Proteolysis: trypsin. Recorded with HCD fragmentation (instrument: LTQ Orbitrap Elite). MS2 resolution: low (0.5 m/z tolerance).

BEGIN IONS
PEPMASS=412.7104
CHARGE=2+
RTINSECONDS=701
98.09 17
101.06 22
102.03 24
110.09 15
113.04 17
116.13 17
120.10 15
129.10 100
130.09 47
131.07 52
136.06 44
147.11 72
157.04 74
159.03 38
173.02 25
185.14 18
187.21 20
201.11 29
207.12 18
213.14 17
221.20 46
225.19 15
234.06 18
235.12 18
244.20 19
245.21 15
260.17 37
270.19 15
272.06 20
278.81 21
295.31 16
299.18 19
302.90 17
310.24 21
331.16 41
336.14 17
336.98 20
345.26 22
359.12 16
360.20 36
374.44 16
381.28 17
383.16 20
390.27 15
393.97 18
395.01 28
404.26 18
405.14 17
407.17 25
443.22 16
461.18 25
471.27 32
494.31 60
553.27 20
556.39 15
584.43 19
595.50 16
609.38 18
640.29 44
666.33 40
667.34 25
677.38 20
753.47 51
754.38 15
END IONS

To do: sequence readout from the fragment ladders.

Neutral mass 823.406 Da (precursor m/z 412.7104, 2+).

y ions in order from the C-terminus, measured from water plus a proton (19.018):
y1 147.11: +128.09 = K/Q
y2 260.17: +113.06 = L/I
y 494.31: +234.14 = a stretch that the mass alone does not identify
y 609.38: +115.07 = D
y 666.33: +56.95 = G
y 753.47: +87.14 = S
Delta mass, final y ion to intact peptide (MH+): 70.94 = A

Partial sequence: ASGD<gap 234.14>L(K/Q). L = Leu or Ile.

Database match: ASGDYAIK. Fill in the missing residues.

YA accounts for the 234.14 gap (calc. 234.100).
Calculated mass 823.408 Da; observed 823.406 Da.

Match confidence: 99%
Interpreted peaks: 129.10 (y1-H2O), 131.07 (a2), 136.06 (imm(Y)), 147.11 (y1), 159.03 (b2), 260.17 (y2), 331.16 (b4 or y3), 494.31 (y4), 609.38 (y5), 666.33 (y6), 753.47 (y7), 754.38 (y7 isotope)